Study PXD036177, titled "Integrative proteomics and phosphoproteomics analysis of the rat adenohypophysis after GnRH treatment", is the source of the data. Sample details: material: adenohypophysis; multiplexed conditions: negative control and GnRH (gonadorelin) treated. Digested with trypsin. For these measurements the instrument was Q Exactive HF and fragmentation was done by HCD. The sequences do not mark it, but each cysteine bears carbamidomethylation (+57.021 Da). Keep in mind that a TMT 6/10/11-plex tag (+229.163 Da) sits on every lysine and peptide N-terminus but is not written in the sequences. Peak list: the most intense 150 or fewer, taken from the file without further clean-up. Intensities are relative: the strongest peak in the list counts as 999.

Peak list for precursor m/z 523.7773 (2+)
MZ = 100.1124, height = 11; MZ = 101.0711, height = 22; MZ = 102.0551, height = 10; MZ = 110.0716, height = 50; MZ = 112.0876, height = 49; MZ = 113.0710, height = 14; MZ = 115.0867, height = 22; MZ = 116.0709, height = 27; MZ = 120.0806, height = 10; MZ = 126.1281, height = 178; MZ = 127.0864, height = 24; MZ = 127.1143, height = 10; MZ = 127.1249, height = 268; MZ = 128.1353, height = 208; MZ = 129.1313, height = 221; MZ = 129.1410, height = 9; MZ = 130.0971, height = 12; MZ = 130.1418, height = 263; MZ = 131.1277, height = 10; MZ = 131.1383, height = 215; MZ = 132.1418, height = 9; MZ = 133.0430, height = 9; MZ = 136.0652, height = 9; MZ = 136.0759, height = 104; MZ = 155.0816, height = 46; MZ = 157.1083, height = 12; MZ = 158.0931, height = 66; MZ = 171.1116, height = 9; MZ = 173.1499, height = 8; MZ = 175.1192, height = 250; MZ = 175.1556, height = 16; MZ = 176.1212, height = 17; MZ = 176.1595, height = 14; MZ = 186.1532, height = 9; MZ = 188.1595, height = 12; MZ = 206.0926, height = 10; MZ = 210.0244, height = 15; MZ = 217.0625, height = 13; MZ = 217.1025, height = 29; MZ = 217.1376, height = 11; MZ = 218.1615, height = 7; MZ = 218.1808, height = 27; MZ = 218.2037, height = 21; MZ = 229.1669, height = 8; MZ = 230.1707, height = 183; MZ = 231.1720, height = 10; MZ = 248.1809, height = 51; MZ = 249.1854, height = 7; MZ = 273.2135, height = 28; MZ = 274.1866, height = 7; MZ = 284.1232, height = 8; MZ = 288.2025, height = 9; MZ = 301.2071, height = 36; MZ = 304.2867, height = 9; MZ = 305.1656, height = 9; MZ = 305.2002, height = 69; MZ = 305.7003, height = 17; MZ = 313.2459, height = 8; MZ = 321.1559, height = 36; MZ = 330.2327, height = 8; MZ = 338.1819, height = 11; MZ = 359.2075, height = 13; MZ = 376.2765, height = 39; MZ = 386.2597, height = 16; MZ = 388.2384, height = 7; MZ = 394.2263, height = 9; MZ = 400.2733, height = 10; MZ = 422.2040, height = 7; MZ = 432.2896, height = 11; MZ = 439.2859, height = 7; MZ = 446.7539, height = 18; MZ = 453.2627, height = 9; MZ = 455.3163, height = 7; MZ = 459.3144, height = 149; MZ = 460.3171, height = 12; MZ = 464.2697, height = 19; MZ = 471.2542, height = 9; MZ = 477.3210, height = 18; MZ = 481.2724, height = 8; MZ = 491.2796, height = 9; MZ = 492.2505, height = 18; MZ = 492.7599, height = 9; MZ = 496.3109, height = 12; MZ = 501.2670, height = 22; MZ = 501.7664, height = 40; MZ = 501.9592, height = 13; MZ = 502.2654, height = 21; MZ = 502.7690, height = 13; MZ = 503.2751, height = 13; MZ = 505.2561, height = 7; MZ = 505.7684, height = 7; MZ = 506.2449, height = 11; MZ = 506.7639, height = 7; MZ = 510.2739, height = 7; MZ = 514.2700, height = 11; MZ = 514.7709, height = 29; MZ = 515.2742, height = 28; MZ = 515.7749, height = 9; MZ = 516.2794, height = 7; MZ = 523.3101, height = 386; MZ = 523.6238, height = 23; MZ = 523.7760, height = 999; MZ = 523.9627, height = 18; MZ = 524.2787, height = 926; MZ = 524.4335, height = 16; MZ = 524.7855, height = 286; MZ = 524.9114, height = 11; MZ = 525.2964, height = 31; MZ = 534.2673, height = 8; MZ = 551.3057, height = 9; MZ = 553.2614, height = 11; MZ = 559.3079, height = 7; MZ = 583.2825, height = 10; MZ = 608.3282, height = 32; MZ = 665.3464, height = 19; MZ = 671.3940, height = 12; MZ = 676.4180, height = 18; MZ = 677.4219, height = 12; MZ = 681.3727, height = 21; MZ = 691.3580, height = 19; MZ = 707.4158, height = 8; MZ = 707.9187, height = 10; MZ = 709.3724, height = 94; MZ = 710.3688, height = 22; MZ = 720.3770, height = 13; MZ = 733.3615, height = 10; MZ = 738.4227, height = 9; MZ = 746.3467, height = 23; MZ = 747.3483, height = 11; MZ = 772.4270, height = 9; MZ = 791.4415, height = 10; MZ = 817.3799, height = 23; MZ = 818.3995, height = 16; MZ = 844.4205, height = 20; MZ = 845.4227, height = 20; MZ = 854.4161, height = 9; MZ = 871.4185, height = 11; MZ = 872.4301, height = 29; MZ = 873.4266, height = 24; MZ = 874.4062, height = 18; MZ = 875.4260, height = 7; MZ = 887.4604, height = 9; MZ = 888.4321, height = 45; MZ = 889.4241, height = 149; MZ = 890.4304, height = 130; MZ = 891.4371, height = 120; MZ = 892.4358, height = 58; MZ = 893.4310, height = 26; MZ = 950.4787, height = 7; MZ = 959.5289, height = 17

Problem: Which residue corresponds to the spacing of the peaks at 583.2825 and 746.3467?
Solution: With a residue mass of 163.0633, tyrosine (Y) matches the gap of 163.0642.

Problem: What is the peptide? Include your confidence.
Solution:
- AYSGTYR: 99%

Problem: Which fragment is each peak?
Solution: imm(R-17) = 112.09, reporter ion = 126.13, reporter ion = 127.12, reporter ion = 128.14, reporter ion = 129.13, reporter ion = 129.14, reporter ion = 130.14, reporter ion = 131.14, reporter ion isotope = 132.14, imm(Y) = 136.08, y1-18 = 157.11, y1-17 = 158.09, y1 = 175.12, y1 isotope = 176.12, tag ion = 230.17, tag ion isotope = 231.17, a1 = 273.21, b1 = 301.21, y2-17 = 321.16, y2 = 338.18, y3-17 = 422.20, b2 = 464.27, precursor-18^2 = 514.77, precursor-18^2 isotope = 515.27, precursor-18^2 2nd isotope = 515.77, precursor-18^2 3rd isotope = 516.28, precursor^2 = 523.78, precursor^2 isotope = 524.28, precursor^2 2nd isotope = 524.79, b3 = 551.31, y5 = 583.28, b4 = 608.33, a5 = 681.37, b5-18 = 691.36, b5 = 709.37, y6 = 746.35, y6 isotope = 747.35, b6-18 = 854.42, b6 = 872.43, b6 isotope = 873.43

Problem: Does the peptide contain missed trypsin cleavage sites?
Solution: Missed cleavages: none.

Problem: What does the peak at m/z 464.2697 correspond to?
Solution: m/z: 464.2697 | Ion: b2 | Description: the first 2 residues (AY), charge 1+

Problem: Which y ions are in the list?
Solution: y1, y2, y5 and y6.